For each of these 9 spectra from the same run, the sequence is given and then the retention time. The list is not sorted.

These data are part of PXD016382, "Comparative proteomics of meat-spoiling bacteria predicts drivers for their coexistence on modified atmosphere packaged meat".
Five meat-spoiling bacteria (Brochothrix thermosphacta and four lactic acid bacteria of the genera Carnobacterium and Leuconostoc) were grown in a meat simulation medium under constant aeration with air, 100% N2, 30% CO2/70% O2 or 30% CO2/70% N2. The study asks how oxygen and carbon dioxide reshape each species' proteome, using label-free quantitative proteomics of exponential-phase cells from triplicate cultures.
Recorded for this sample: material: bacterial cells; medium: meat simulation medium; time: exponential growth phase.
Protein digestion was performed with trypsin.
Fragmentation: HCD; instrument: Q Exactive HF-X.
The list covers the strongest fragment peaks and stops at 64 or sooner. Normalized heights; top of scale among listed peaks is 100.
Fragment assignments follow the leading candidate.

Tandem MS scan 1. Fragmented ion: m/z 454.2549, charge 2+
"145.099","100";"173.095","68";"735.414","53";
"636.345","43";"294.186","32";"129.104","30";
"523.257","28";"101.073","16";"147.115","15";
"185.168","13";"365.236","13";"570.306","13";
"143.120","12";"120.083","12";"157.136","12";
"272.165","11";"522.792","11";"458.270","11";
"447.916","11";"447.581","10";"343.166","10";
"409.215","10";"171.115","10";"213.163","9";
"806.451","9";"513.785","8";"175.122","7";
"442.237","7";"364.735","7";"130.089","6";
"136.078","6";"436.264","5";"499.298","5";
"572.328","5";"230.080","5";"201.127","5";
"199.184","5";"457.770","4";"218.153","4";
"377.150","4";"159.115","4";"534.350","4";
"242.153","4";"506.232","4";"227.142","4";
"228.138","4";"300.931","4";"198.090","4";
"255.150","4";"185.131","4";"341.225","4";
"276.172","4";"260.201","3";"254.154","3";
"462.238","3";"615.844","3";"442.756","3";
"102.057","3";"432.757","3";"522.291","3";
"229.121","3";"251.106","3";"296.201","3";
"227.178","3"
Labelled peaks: 120.083 immonium F, 129.104 y1-H2O, 130.089 y1-NH3, 143.120 internal AV-CO, 145.099 a2, 147.115 y1, 171.115 internal AV, 173.095 b2, 185.168 internal VI-CO, 213.163 internal VI, 228.138 internal IN, 230.080 internal ND, 254.154 b3-H2O, 272.165 b3, 294.186 y2, 343.166 internal IND, 377.150 internal NDF, 409.215 y3, 442.237 internal VIND, 499.298 b5, 506.232 y4-NH3, 523.257 y4, 636.345 y5, 735.414 y6, 806.451 y7
Ranking:
  TAVINDFK - near certain, 99%
Elution time: 39.2 minutes

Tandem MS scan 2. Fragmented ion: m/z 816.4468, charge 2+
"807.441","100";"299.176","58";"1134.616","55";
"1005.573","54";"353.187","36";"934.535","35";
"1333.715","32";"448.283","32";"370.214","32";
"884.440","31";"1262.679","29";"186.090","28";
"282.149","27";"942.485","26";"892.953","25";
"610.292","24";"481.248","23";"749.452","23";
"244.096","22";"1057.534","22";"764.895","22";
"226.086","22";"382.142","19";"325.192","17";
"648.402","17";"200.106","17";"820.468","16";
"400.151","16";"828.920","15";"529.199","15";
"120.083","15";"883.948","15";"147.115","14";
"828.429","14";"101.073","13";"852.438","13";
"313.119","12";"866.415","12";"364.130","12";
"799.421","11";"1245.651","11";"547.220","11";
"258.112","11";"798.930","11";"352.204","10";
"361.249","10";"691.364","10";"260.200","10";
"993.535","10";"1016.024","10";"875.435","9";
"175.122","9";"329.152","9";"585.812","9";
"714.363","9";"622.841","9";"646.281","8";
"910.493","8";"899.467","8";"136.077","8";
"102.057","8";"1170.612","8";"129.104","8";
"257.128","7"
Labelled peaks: 101.073 a1, 102.057 immonium E, 129.104 y1-H2O, 147.115 y1, 186.090 b2, 200.106 internal AQ, 257.128 internal ANA, 258.112 internal QE, 260.200 y2, 282.149 b3-NH3, 299.176 b3, 329.152 internal AQE, 352.204 b4-H2O, 353.187 b4-NH3, 361.249 y3, 370.214 b4, 448.283 y4, 481.248 b5-NH3, 610.292 b6-NH3, 622.841 y12-H2O^2, 648.402 y6, 749.452 y7, 807.441 precursor-H2O^2, 866.415 b9-NH3, 934.535 y9, 1005.573 y10, 1134.616 y11, 1245.651 y12-NH3, 1262.679 y12, 1333.715 y13
Ranking:
  QGLAQEANATSISTLK - near certain, 99%
Elution time: 43.4 minutes

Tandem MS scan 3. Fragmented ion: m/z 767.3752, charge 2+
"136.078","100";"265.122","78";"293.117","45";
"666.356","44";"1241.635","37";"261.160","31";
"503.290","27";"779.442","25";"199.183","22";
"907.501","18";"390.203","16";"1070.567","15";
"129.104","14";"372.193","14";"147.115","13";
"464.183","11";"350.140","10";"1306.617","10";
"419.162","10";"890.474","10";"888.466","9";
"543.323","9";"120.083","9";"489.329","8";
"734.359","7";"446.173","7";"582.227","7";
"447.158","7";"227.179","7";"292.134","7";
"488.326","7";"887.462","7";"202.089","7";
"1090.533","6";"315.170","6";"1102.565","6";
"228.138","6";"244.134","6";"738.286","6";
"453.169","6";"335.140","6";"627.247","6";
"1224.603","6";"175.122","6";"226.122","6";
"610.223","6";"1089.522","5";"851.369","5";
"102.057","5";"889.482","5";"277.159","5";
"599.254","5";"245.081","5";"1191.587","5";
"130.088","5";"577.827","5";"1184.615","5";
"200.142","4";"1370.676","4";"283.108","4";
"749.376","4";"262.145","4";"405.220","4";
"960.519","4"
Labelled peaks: 102.057 immonium E, 129.104 y1-H2O, 130.088 y1-NH3, 136.078 immonium Y, 147.115 y1, 244.134 y2-NH3, 261.160 y2, 265.122 a2, 277.159 internal IY, 292.134 internal YQ, 293.117 b2, 335.140 internal GNY, 350.140 b3, 372.193 y3-H2O, 390.203 y3, 405.220 internal YQI, 446.173 b4-H2O, 447.158 b4-NH3, 464.183 b4, 503.290 y4, 599.254 a5, 610.223 b5-NH3, 627.247 b5, 666.356 y5, 738.286 b6-NH3, 779.442 y6, 851.369 b7-NH3, 890.474 y7-NH3, 907.501 y7, 1070.567 y8, 1184.615 y9, 1224.603 y10-NH3, 1241.635 y10, 1370.676 y11
Ranking:
  YEGNYQIYLENK - near certain, 99%
Elution time: 44.8 minutes

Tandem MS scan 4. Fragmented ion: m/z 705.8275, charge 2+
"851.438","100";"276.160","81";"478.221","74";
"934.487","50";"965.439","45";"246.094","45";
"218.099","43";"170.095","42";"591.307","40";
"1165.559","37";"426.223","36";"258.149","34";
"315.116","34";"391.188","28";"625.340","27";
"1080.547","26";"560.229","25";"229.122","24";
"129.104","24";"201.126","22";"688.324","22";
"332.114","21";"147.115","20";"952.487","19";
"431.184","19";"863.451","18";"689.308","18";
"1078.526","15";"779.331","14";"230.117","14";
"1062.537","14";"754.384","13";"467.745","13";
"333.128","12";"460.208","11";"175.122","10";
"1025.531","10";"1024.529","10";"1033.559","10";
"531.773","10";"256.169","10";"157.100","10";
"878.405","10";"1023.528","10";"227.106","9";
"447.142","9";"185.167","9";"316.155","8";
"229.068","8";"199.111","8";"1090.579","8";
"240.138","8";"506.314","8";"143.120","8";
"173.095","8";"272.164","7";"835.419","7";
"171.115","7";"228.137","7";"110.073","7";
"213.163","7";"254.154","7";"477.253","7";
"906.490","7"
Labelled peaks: 129.104 y1-H2O, 147.115 y1, 218.099 a2, 229.068 b2-NH3, 246.094 b2, 258.149 y2-H2O, 276.160 y2, 315.116 b3-H2O, 333.128 b3, 779.331 y6, 878.405 y7, 965.439 y8, 1078.526 y9, 1165.559 y10
Ranking:
  NMSISVNEEMEK - near certain, 99%
Elution time: 42.0 minutes

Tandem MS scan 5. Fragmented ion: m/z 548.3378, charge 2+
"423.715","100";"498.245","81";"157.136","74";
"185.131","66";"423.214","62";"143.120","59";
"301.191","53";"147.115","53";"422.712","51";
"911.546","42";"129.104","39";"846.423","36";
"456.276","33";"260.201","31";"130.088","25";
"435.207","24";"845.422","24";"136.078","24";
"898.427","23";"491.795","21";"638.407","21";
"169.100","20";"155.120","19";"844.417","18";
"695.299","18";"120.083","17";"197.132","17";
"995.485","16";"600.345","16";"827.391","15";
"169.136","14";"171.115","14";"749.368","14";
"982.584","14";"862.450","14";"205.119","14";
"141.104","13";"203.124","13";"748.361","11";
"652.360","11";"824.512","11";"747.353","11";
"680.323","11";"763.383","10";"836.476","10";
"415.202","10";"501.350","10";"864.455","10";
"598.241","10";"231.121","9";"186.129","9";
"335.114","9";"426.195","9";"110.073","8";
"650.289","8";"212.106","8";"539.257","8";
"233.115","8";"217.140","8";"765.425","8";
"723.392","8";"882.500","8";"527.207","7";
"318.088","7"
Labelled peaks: 110.073 immonium H, 129.104 y1-H2O, 130.088 y1-NH3, 147.115 y1, 157.136 a2, 185.131 b2, 260.201 y2, 456.276 y8^2, 491.795 y9^2, 501.350 y4, 638.407 y5, 723.392 b7, 824.512 y7, 836.476 b8, 911.546 y8, 982.584 y9
Ranking:
  LASSVHQLLK - near certain, 99%
Elution time: 37.1 minutes

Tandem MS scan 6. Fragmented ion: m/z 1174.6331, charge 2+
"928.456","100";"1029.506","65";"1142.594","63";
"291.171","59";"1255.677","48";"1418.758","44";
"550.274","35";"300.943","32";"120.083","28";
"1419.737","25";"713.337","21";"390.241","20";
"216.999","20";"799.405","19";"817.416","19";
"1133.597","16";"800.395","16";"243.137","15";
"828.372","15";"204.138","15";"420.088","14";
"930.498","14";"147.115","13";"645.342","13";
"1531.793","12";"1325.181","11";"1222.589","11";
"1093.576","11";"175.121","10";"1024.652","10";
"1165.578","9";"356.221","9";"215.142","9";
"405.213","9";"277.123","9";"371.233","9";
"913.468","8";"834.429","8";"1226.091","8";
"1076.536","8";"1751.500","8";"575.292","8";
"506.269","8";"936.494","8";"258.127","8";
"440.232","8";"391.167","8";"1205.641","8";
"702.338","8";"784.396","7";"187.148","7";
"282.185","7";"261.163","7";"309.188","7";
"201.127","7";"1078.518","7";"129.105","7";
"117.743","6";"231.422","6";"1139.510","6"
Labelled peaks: 120.083 immonium F, 175.121 y1, 215.142 a2, 243.137 b2, 261.163 internal LF, 277.123 internal FE, 356.221 b3, 390.241 internal LYI, 391.167 internal FEN, 645.342 y6, 799.405 b7-H2O, 800.395 b7-NH3, 817.416 b7, 913.468 b8-NH3, 928.456 y9, 930.498 b8, 1029.506 y10, 1076.536 b9-NH3, 1093.576 b9, 1142.594 y11, 1255.677 y12, 1418.758 y13
Ranking:
  EILFENALYILTPADEQAAAR - near certain, 99%
Elution time: 65.5 minutes

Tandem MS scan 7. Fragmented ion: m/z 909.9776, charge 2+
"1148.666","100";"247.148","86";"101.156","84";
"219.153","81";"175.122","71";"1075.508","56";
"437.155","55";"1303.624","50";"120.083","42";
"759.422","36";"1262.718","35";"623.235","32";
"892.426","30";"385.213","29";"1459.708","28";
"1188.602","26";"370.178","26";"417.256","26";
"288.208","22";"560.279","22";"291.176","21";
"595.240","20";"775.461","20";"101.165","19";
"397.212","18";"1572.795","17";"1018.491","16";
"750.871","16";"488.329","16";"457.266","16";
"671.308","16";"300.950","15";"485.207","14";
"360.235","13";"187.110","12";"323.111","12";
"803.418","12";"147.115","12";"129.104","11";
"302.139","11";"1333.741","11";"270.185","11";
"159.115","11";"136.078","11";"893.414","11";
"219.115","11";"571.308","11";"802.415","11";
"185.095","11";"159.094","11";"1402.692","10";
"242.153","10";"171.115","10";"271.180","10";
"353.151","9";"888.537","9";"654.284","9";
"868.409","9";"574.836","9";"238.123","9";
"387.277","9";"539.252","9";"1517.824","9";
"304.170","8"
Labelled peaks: 120.083 immonium F, 129.104 y1-H2O, 136.078 immonium Y, 147.115 y1, 219.153 a2, 247.148 b2, 270.185 internal VLG, 360.235 b3, 385.213 internal LGVD, 397.212 y3, 417.256 b4, 560.279 y4, 802.415 y6, 1018.491 y8, 1075.508 y9, 1188.602 y10, 1303.624 y11, 1402.692 y12, 1459.708 y13, 1572.795 y14
Ranking:
  FVLGVDLGTDEIYSYK - near certain, 99%
Apparently also in the isolation window: SVDPSANPYLSMAVVLR [z=2] - 175.122 y1, 187.110 b2, 288.208 y2, 302.139 b3, 387.277 y3, 671.308 b7, 775.461 y7, 1148.666 y10, 1262.718 y11, 1333.741 y12
Elution time: 60.0 minutes

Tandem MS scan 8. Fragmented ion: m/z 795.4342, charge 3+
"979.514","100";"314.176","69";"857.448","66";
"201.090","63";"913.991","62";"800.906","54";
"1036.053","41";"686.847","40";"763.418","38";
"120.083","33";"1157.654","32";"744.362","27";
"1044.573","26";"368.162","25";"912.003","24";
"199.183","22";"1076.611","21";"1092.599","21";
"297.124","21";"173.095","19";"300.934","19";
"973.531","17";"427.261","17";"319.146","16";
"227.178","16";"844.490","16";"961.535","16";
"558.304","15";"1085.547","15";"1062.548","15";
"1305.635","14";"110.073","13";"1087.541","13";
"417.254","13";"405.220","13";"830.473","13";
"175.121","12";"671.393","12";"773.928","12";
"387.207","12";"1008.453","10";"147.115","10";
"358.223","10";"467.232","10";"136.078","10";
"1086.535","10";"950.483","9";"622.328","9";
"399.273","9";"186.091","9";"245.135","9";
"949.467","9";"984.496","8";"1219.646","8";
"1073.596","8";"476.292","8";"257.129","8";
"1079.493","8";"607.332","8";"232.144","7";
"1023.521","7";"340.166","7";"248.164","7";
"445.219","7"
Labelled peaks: 173.095 a2, 175.121 y1, 199.183 internal LI-CO, 201.090 b2, 227.178 internal LI, 245.135 internal IM, 314.176 b3, 358.223 internal LIM, 417.254 y3, 427.261 b4, 558.304 b5, 622.328 y10^2, 671.393 b6, 686.847 y11^2, 744.362 y12^2, 800.906 y13^2, 857.448 y14^2, 913.991 y15^2, 979.514 y16^2, 1036.053 y17^2, 1087.541 y9, 1092.599 y18^2
Ranking:
  AELIMLLIDERPEEVTDIER - very likely, 90%
Elution time: 62.0 minutes

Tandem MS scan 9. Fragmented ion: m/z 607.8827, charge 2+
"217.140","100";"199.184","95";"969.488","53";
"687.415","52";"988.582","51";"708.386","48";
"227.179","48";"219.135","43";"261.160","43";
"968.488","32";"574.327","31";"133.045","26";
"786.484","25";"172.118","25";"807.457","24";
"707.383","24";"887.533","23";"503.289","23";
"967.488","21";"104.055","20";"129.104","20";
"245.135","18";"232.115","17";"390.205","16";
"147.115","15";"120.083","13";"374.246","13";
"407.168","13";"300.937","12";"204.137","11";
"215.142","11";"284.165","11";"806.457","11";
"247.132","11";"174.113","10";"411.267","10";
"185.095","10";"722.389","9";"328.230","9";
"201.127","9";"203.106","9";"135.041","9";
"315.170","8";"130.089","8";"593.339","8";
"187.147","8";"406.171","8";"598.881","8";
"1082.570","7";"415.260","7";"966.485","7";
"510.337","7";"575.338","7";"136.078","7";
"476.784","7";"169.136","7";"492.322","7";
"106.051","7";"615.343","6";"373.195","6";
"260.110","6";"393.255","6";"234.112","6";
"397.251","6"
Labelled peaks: 129.104 y1-H2O, 130.089 y1-NH3, 147.115 y1, 199.184 a2, 227.179 b2, 261.160 y2, 328.230 b3, 374.246 y3, 411.267 b4-H2O, 415.260 internal LTTV, 503.289 y4, 510.337 b5-H2O, 574.327 y5, 598.881 precursor-H2O^2, 687.415 y6, 786.484 y7, 887.533 y8, 988.582 y9
Ranking:
  LLTTVIAEINK - near certain, 99%
Elution time: 53.7 minutes